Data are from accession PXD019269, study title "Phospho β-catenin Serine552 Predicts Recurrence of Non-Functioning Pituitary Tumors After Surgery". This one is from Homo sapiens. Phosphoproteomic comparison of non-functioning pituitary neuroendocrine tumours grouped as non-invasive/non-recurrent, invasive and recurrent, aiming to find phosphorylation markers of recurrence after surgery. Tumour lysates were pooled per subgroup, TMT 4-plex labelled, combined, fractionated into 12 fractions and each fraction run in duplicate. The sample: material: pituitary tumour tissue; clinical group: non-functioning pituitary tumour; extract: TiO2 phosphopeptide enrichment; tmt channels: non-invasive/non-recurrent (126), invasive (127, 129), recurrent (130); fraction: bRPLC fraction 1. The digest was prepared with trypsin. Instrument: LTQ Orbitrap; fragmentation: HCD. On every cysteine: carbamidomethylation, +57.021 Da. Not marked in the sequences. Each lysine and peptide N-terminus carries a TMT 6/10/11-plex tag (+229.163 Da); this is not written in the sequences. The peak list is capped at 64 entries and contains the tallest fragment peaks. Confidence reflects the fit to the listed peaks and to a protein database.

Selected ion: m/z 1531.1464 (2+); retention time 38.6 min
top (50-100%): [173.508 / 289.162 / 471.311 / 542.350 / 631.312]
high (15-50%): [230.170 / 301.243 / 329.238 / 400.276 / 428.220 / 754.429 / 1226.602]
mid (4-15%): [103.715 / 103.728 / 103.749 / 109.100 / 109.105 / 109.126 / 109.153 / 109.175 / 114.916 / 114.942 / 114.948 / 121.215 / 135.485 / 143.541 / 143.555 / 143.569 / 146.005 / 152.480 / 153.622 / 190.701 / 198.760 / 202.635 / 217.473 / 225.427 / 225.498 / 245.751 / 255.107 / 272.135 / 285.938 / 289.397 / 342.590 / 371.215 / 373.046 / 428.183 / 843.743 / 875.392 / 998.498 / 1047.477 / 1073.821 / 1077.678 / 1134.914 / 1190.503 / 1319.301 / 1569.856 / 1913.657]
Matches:
* VAAAPDEDLDGDDEDDAEDENNIDNR (prob. 0.90)
PTMs: only the fixed ones
Theoretical neutral mass: 3060.2755 Da
Error: +0.9 ppm
Explained intensity: 55%
Cleavages seen: 9 of 25
Protein: EKC/KEOPS complex subunit GON7 (GON7, Q9BXV9)
Protein positions: 60-85
Organism: Homo sapiens
Measured neutral mass: 3060.278 Da
Labelled peaks:
whole tag: 230.17
y2-NH3+: 272.14
y2+: 289.16
a1+: 301.24
b1+: 329.24
b2+: 400.28
b3+: 471.31
b4+: 542.35
y5+: 631.31
b6+: 754.43
b8+: 998.50
b10+: 1226.60